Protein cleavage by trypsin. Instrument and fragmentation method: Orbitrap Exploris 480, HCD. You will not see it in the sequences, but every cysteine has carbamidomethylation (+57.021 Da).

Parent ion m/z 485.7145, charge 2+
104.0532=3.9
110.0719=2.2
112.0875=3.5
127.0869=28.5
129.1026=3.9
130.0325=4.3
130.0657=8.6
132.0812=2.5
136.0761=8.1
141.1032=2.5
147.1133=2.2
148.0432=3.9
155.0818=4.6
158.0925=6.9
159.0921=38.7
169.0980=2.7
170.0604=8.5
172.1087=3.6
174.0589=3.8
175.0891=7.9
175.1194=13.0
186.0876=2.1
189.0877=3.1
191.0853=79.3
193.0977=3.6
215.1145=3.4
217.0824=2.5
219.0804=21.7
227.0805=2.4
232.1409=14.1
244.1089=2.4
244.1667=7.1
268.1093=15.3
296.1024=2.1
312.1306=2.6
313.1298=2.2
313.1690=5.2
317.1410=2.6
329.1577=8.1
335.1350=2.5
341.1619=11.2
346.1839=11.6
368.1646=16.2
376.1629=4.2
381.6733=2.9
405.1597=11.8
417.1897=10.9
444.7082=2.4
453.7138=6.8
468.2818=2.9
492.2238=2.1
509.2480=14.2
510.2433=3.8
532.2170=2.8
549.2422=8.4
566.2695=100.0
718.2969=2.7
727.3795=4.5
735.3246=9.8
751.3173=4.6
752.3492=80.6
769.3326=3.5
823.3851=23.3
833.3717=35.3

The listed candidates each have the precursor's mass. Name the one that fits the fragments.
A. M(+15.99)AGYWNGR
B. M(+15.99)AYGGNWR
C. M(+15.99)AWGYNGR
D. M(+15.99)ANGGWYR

Answer: C

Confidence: 98%
Annotation: immonium M = 104.05, immonium R-NH3 = 112.09, immonium Y = 136.08, b2-CH4SO = 155.08, y1-NH3 = 158.09, immonium W = 159.09, y1 = 175.12, a2 = 191.09, y2-NH3 = 215.11, b2 = 219.08, y2 = 232.14, int. WG = 244.11, y3-NH3 = 329.16, int. GYN = 335.14, b3-CH4SO = 341.16, y3 = 346.18, y6-NH3^2+ = 368.16, b3 = 405.16, precursor-CH4SO^2+ = 453.71, y4-NH3 = 492.22, y4 = 509.25, y5-NH3 = 549.24, y5 = 566.27, y6-NH3 = 735.32, y6 = 752.35, y7 = 823.39